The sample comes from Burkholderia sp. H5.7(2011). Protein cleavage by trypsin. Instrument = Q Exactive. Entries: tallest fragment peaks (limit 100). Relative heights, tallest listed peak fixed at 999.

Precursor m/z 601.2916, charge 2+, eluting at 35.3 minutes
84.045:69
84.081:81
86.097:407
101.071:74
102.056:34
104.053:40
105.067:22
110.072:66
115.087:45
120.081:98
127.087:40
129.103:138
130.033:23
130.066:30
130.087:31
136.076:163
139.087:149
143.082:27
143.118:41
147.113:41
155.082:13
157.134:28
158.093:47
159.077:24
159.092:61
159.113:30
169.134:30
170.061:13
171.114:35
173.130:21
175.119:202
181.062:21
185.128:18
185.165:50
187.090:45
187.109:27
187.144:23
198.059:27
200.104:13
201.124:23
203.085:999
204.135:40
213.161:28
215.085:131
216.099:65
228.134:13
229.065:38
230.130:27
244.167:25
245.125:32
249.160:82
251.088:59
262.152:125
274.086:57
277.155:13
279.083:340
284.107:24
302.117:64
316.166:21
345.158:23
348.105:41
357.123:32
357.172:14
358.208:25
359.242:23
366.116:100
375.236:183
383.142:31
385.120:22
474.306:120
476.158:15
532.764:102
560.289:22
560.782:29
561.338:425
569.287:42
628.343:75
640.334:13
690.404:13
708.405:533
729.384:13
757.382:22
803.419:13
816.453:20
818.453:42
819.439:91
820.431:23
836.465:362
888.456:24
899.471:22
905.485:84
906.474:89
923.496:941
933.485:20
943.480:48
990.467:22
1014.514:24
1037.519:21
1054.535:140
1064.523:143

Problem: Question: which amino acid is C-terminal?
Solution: Arginine, i.e. R.

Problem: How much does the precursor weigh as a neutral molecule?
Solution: Subtract 1.00728 from the m/z and multiply the result by 2: 1200.569 Da.

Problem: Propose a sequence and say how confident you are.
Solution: M(ox)MSQFSVLSR
Certainty: high

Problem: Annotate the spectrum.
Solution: y8 = 923.496 | y6 = 708.405 | y5 = 561.338 | L/I immonium = 86.097 | y7 = 836.465 | b2 = 279.083 | y1 = 175.119 | y3 = 375.236 | y9 = 1054.535 | b2-CH4SO = 215.085 | y2 = 262.152 | y4 = 474.306 | b3 = 366.116 | F immonium = 120.081 | y7-NH3 = 819.439 | y8-NH3 = 906.474 | y8-H2O = 905.485 | Q immonium = 101.071 | Q-NH3 immonium = 84.045 | internal-SQ = 216.099 | b3-CH4SO = 302.117 | a2 = 251.088 | internal-VL-CO = 185.165 | y1-NH3 = 158.093 | y7-H2O = 818.453 | precursor-CH4SO 2+ = 569.287 | b3-H2O = 348.105 | M immonium = 104.053 | y2-NH3 = 245.125 | internal-SV-CO = 159.113 | internal-VL = 213.161 | internal-SV = 187.109 | y3-NH3 = 358.208 | internal-LS = 201.124 | internal-LS-CO = 173.130 | y9-NH3 = 1037.519

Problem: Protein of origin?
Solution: Serine/threonine protein kinase (VL15_05485, A0A0J5XAZ1, Burkholderia cepacia), residues 359 to 368 (shared; other genes: 6).